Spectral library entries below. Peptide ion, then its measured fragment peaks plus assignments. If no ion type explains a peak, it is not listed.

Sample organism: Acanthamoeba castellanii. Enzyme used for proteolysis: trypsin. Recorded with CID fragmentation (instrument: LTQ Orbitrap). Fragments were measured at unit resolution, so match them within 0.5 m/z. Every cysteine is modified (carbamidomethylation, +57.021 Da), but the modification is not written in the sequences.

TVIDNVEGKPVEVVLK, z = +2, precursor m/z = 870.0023
- (359.3 5) y3
- (458.2 9) y4
- (543.3 6) b5
- (587.4 9) y5
- (624.5 7) b6-H2O
- (625.4 13) b6-NH3
- (626.5 6) b6-NH3 13C
- (642.3 10) b6
- (643.3 5) b6 13C
- (656.0 37) y12^2
- (691.1 8) b13^2
- (713.6 17) y13^2
- (754.4 8) b7-NH3
- (770.2 75) y14^2
- (771.5 5) b7
- (783.6 100) y7
- (784.5 26) y7 13C
- (861.0 6) precursor-H2O^2
- (911.6 7) y8
- (968.7 31) y9
- (1079.7 7) y10-H2O
- (1097.7 49) y10
- (1098.7 24) y10 13C
- (1196.9 9) y11
- (1197.8 5) y11 13C
- (1281.8 7) b12
- (1310.9 7) y12
- (1380.8 9) b13
- (1425.9 7) y13
- (1427.0 5) y13 13C
- (1479.9 9) b14
- (1481.0 7) b14 13C
Certainty: confident